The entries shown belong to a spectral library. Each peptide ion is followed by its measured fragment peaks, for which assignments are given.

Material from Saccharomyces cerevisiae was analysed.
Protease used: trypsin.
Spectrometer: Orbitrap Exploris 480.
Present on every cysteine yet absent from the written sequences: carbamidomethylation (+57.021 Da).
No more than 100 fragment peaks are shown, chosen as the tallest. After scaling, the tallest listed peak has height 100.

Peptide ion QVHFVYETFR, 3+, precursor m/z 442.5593
101.071: 2 = a1
102.055: 4 = immonium E
110.071: 6 = immonium H
120.081: 18 = immonium F
129.102: 3
136.076: 25 = immonium Y
147.065: 4
147.113: 3
149.045: 36
158.092: 2 = y1-NH3
167.055: 7
173.128: 2
175.119: 6 = y1
183.113: 1
200.140: 1 = a2
218.149: 1
221.084: 100
229.093: 3
234.124: 2
239.095: 44
247.629: 1 = b4-H2O++
266.999: 1
281.051: 14
283.166: 2
283.658: 3
285.010: 7
285.135: 1
291.134: 3
293.114: 1
294.181: 2
299.061: 16
305.158: 2 = y2-NH3
319.129: 1
320.171: 1
322.187: 4 = y2
343.137: 2
347.182: 4 = b3-H2O
348.165: 6 = b3-NH3
355.069: 20
365.194: 4 = b3
381.213: 1
406.207: 1 = y3-NH3
412.198: 1
423.235: 10 = y3
425.219: 1
452.250: 1
467.238: 3
494.250: 3 = b4-H2O
495.236: 7 = b4-NH3
510.253: 3
512.264: 2 = b4
534.266: 5 = y4-H2O
538.271: 1
552.278: 9 = y4
555.325: 2
556.271: 3
565.336: 2
566.308: 2
594.306: 4 = b5-NH3
611.333: 2 = b5
622.248: 2
657.327: 3
669.316: 3
715.341: 9 = y5
784.331: 2
814.406: 2 = y6
961.477: 2 = y7
Conf.: 0.99